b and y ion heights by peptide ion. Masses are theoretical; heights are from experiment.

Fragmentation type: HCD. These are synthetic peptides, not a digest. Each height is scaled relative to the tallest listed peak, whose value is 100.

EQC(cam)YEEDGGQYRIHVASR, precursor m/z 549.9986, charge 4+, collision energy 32
175.119 / 27 y1
258.108 / 15 b2
285.161 / 7 y5^2
333.188 / 20 y3
396.220 / 6 y10^3
415.227 / 29 y11^3
418.139 / 7 b3
419.754 / 7 y7^2
432.257 / 20 y4
453.569 / 19 y12^3
496.583 / 11 y13^3
501.286 / 27 y8^2
539.597 / 13 y14^3
565.315 / 15 y9^2
569.315 / 10 y5
581.202 / 5 b4
593.826 / 25 y10^2
593.952 / 23 y15^3
622.336 / 100 y11^2
647.295 / 20 y16^3
679.850 / 87 y12^2
744.371 / 95 y13^2
808.892 / 83 y14^2
890.424 / 12 y15^2

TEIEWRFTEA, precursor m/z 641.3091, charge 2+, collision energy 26
219.098 / 5 y2
231.098 / 100 b2
320.145 / 4 y3
344.182 / 24 b3
408.206 / 1 b6^2
467.214 / 2 y4
473.224 / 7 b4
481.740 / 6 b7^2
526.264 / 12 y8^2
532.264 / 3 b8^2
596.785 / 3 b9^2
623.315 / 17 y5
659.304 / 2 b5
809.394 / 52 y6
815.405 / 8 b6
938.437 / 77 y7
962.473 / 15 b7
1051.521 / 95 y8
1063.521 / 19 b8
1180.563 / 4 y9
1192.563 / 2 b9

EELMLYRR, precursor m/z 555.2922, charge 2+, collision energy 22
175.119 / 34 y1
259.092 / 14 b2
426.250 / 100 y6^2
490.771 / 56 y7^2
503.217 / 4 b4
607.367 / 6 y4
935.466 / 25 b7

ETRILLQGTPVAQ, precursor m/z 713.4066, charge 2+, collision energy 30
147.076 / 49 y1
218.114 / 77 y2
317.182 / 1 y3
387.199 / 6 b3
414.235 / 80 y4
427.758 / 5 b7^2
456.269 / 5 b8^2
500.283 / 5 b4
506.793 / 15 b9^2
515.282 / 3 y5
555.319 / 10 b10^2
572.304 / 2 y6
604.854 / 6 b11^2
613.367 / 13 b5
640.372 / 6 b12^2
700.362 / 4 y7
726.451 / 27 b6
813.446 / 2 y8
854.509 / 31 b7
911.531 / 10 b8
1012.579 / 100 b9
1208.700 / 44 b11
1279.737 / 28 b12

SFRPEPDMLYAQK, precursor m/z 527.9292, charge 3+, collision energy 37
147.113 / 12 y1
196.108 / 1 b3^2
235.108 / 11 b2
255.140 / 2 y4^2
275.171 / 15 y2
309.156 / 2 b5^2
346.208 / 33 y3
357.682 / 1 b6^2
391.209 / 24 b3
415.196 / 1 b7^2
480.716 / 1 b8^2
483.242 / 3 y8^2
488.262 / 2 b4
509.272 / 54 y4
596.289 / 2 y10^2
617.304 / 47 b5
622.356 / 23 y5
674.340 / 1 y11^2
714.357 / 1 b6
753.396 / 9 y6
829.384 / 100 b7
868.423 / 6 y7
960.424 / 22 b8
965.476 / 2 y8
1073.508 / 4 b9

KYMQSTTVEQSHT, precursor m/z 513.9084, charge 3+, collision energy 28
120.066 / 5 y1
129.066 / 2 y2^2
212.107 / 1 b3^2
236.611 / 1 y4^2
257.124 / 19 y2
276.136 / 3 b4^2
292.166 / 3 b2
301.132 / 3 y5^2
319.652 / 2 b5^2
344.156 / 24 y3
350.667 / 12 y6^2
370.176 / 1 b6^2
401.190 / 5 y7^2
420.700 / 2 b7^2
423.206 / 7 b3
451.714 / 1 y8^2
472.215 / 29 y4
495.230 / 1 y9^2
551.265 / 12 b4
601.258 / 100 y5
638.297 / 11 b5
700.326 / 45 y6
739.344 / 13 b6
801.374 / 33 y7
840.392 / 28 b7
902.421 / 3 y8
939.460 / 7 b8
989.453 / 1 y9
1068.503 / 1 b9

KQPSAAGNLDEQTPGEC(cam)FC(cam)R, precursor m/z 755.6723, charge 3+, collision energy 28
175.119 / 5 y1
441.246 / 3 b4
463.186 / 77 y7^2
482.218 / 4 y3
512.283 / 5 b5
513.710 / 8 y8^2
556.273 / 4 b11^2
583.320 / 5 b6
620.302 / 7 b12^2
642.249 / 6 y4
642.261 / 6 y10^2
670.826 / 11 b13^2
754.384 / 3 b8
828.313 / 9 y6
925.365 / 100 y7
982.495 / 4 b10
1026.413 / 15 y8
1111.538 / 6 b11
1154.472 / 5 y9
1340.644 / 9 b13

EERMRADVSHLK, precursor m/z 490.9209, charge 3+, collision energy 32
147.113 / 32 y1
259.092 / 1 b2
260.197 / 13 y2
351.671 / 3 b5^2
387.190 / 1 b6^2
397.256 / 1 y3
415.194 / 1 b3
444.703 / 22 b7^2
463.264 / 1 y8^2
484.288 / 2 y4
494.237 / 3 b8^2
537.753 / 23 b9^2
583.356 / 3 y5
606.283 / 100 b10^2
662.825 / 29 b11^2
698.383 / 1 y6
769.420 / 1 y7
888.399 / 1 b7
987.468 / 1 b8
1074.500 / 1 b9
1211.559 / 1 b10

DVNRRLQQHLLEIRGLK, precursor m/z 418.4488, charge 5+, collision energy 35
147.113 / 24 y1
159.113 / 1 y3^2
215.103 / 2 b2
237.163 / 1 y4^2
260.197 / 5 y2
293.705 / 26 y5^2
314.543 / 2 y8^3
317.218 / 3 y3
321.178 / 3 b5^2
358.227 / 12 y6^2
360.229 / 4 y9^3
377.720 / 2 b6^2
383.207 / 12 b9^3
414.769 / 42 y7^2
420.902 / 8 b10^3
441.749 / 17 b7^2
458.597 / 2 b11^3
471.311 / 11 y8^2
473.319 / 4 y4
501.611 / 5 b12^3
505.778 / 57 b8^2
539.306 / 2 b13^3
539.840 / 2 y9^2
574.308 / 100 b9^2
586.404 / 14 y5
610.347 / 2 b15^3
630.850 / 10 b10^2
687.392 / 1 b11^2
715.446 / 18 y6
751.913 / 2 b12^2
828.530 / 6 y7
882.490 / 1 b7
941.614 / 1 y8
1010.549 / 1 b8

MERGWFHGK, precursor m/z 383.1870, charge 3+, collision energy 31
147.113 / 21 y1
171.100 / 18 y3^2
204.134 / 72 y2
244.634 / 4 y4^2
261.090 / 2 b2
341.193 / 46 y3
417.191 / 3 b3
444.235 / 22 y7^2
472.713 / 2 b7^2
474.213 / 7 b4
488.262 / 17 y4
508.757 / 100 y8^2
660.292 / 26 b5
731.362 / 7 y6
807.361 / 19 b6

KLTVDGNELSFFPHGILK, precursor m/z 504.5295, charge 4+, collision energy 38
147.113 / 48 y1
187.144 / 7 y3^2
242.186 / 23 b2
260.197 / 16 y2
284.184 / 12 y5^2
332.711 / 21 y6^2
343.234 / 11 b3
373.281 / 7 y3
406.245 / 22 y7^2
430.302 / 25 y4
442.302 / 9 b4
523.295 / 8 y9^2
557.329 / 12 b5
567.361 / 33 y5
664.414 / 100 y6
728.394 / 22 b7
811.482 / 25 y7
857.436 / 14 b8
1045.583 / 8 y9

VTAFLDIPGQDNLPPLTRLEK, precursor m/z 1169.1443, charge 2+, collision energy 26
147.113 / 1 y1
201.123 / 1 b2
272.160 / 3 b3
276.155 / 1 y2
389.239 / 2 y3
419.229 / 9 b4
532.313 / 8 b5
545.341 / 4 y4
646.388 / 5 y5
647.340 / 41 b6
740.910 / 1 y13^2
760.424 / 24 b7
789.436 / 31 y14^2
845.978 / 48 y15^2
856.525 / 6 y7
903.491 / 7 y16^2
914.498 / 1 b9
953.578 / 52 y8
960.033 / 9 y17^2
1033.568 / 7 y18^2
1042.557 / 2 b10
1066.662 / 3 y9
1069.086 / 9 y19^2
1096.092 / 3 b20^2
1119.610 / 2 y20^2
1157.584 / 3 b11
1180.705 / 17 y10
1271.627 / 1 b12
1295.732 / 6 y11
1384.711 / 10 b13
1423.790 / 1 y12
1480.812 / 4 y13
1577.865 / 100 y14
1690.949 / 8 y15
1805.976 / 8 y16
1919.060 / 3 y17